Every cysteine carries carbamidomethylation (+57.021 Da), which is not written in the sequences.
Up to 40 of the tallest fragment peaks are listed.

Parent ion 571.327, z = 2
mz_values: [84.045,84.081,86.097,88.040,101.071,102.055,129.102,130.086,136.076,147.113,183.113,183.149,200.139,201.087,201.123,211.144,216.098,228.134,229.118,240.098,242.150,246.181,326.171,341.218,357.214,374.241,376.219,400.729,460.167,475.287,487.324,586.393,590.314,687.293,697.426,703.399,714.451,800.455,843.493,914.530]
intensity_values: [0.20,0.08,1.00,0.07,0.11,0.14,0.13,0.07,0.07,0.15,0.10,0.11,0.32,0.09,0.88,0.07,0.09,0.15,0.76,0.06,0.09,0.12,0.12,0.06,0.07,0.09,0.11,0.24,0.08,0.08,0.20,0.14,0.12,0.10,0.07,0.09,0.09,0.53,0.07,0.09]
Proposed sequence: DLLPLDVTQK (confident, 99%)
Formula: C51H88N12O17; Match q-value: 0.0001
Fragment annotation: 86.097 imm(L/I), 201.123 a2, 229.118 b2, 800.455 y7, 400.729 y7^2, 84.045 imm(Q-NH3), 147.113 y1, 129.102 y1-H2O, 590.314 y5, 326.171 internal PLD, 183.149 internal LP-CO, 101.071 imm(Q), 376.219 y3, 703.399 y6, 84.081 imm(K-NH3), 475.287 y4, 88.040 a1, 130.086 y1-NH3, 211.144 internal LP

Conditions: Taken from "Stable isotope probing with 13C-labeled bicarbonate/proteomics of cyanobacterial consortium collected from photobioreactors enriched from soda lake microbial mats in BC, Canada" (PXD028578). Sample details: organism: cyanobacterial consortium (Candidatus Phormidium alkaliphilum with heterotrophic bacteria); material: cell pellet; treatment: 13C-bicarbonate (2% 13C); setting: stirred photobioreactor, 16:8 h light:dark. Peptides were produced with trypsin as the protease. Fragment spectra were generated by HCD and measured on Q Exactive.